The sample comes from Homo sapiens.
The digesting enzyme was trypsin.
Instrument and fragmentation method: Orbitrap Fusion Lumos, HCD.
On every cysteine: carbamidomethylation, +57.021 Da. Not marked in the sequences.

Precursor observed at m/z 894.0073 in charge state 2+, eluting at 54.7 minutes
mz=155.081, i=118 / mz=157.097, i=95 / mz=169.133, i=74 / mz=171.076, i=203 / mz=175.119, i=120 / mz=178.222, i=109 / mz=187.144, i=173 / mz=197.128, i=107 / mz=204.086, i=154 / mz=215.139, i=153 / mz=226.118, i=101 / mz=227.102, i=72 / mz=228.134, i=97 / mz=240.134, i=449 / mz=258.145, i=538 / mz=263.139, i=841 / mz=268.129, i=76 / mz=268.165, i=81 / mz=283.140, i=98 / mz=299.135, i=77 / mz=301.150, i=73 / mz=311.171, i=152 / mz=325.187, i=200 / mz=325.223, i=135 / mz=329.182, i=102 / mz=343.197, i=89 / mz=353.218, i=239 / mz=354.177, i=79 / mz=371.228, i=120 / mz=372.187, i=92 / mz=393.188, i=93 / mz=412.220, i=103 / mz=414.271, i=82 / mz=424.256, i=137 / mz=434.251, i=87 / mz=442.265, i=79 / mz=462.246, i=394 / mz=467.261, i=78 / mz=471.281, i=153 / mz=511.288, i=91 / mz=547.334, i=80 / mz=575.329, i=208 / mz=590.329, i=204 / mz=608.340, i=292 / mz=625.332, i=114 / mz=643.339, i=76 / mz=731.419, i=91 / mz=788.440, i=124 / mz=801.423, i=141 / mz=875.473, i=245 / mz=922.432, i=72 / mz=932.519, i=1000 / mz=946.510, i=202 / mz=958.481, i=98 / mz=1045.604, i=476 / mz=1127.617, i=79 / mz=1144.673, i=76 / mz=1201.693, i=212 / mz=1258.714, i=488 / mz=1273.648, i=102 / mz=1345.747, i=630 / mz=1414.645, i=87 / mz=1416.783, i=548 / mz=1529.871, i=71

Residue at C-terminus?
That is leucine or isoleucine (L/I).

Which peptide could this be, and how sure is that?
GVTIASGGVLPNIHPELL (99%)

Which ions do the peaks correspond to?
[(932.519, "y8"), (1345.747, "y13"), (1416.783, "y14"), (258.145, "b3"), (1258.714, "y12"), (1045.604, "y9"), (240.134, "b3-H2O"), (462.246, "internal PNIH"), (608.340, "y5"), (353.218, "b4-H2O"), (1201.693, "y11"), (590.329, "y5-H2O"), (325.187, "internal LPN"), (187.144, "internal TI-CO"), (215.139, "internal TI"), (471.281, "y4"), (424.256, "b5-H2O"), (371.228, "b4"), (625.332, "b8-H2O"), (197.128, "internal TI-H2O"), (329.182, "internal IASG"), (228.134, "internal NI"), (157.097, "b2"), (511.288, "b6-H2O"), (414.271, "a5"), (442.265, "b5"), (643.339, "b8"), (1144.673, "y10"), (301.150, "internal SGGV"), (227.102, "internal PE"), (1529.871, "y15")]

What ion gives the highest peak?
What appears at m/z 932.519 is y8, namely the last 8 residues (PNIHPELL), charge 1+.